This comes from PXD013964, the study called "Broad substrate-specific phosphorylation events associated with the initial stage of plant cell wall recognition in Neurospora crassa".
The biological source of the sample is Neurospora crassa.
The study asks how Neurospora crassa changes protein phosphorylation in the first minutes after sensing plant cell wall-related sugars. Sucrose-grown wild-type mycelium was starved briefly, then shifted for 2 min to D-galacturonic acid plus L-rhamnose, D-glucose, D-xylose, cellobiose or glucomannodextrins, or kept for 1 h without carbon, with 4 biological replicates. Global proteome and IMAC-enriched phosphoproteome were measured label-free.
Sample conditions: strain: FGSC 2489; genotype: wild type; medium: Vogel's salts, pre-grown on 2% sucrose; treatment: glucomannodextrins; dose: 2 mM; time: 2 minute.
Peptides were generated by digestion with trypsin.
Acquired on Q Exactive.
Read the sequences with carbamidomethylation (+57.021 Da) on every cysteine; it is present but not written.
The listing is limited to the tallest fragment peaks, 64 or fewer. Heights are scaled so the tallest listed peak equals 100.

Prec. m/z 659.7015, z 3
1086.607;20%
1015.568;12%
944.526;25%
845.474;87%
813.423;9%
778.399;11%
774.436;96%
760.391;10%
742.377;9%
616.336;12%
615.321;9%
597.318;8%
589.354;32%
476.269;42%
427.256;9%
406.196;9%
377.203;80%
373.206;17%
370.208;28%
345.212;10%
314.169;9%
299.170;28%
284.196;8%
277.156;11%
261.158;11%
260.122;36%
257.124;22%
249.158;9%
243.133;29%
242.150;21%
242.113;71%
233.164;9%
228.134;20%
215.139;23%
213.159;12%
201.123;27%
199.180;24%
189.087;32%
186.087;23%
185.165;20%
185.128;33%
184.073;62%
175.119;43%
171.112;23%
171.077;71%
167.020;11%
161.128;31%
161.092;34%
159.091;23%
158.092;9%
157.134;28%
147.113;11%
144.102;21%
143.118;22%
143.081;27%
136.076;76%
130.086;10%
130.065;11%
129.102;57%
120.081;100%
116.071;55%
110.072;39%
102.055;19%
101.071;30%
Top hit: STAIVE(me)YIAAVAGQLVSE(me)K (strong)
Explained intensity: 71%
Backbone bonds with an ion: 13 of 18
Residues whose order the peaks leave open: S1-T2, V5-Y7, G13-Q14, S17-E18
Peak labels:
1086.607;20% y11
1015.568;12% y10
944.526;25% y9
845.474;87% y8
813.423;9% ?
778.399;11% b7
774.436;96% y7
760.391;10% b7-H2O
742.377;9% ?
616.336;12% ?
615.321;9% ?
597.318;8% b6-H2O
589.354;32% y5
476.269;42% y4
427.256;9% internal AIVE(me)
406.196;9% internal VE(me)Y
377.203;80% y3
373.206;17% b4
370.208;28% internal AGQL
345.212;10% a4
314.169;9% ?
299.170;28% internal GQL
284.196;8% internal AIV
277.156;11% internal YI
261.158;11% ?
260.122;36% b3
257.124;22% internal AGQ
249.158;9% internal YI-CO
243.133;29% internal VE(me)
242.150;21% internal QL
242.113;71% b3-H2O
233.164;9% ?
228.134;20% internal VAG
215.139;23% internal VE(me)-CO
213.159;12% internal IV
201.123;27% ?
199.180;24% ?
189.087;32% b2
186.087;23% internal GQ
185.165;20% internal IV-CO
185.128;33% internal AI
184.073;62% ?
175.119;43% ?
171.112;23% internal AV
171.077;71% b2-H2O
167.020;11% ?
161.128;31% ?
161.092;34% a2
159.091;23% ?
158.092;9% internal GQ-CO
157.134;28% internal AI-CO
147.113;11% y1
144.102;21% ?
143.118;22% internal AV-CO
143.081;27% internal AA
136.076;76% imm. Y
130.086;10% y1-NH3
130.065;11% ?
129.102;57% y1-H2O
120.081;100% ?
116.071;55% ?
110.072;39% ?
102.055;19% ?
101.071;30% imm. Q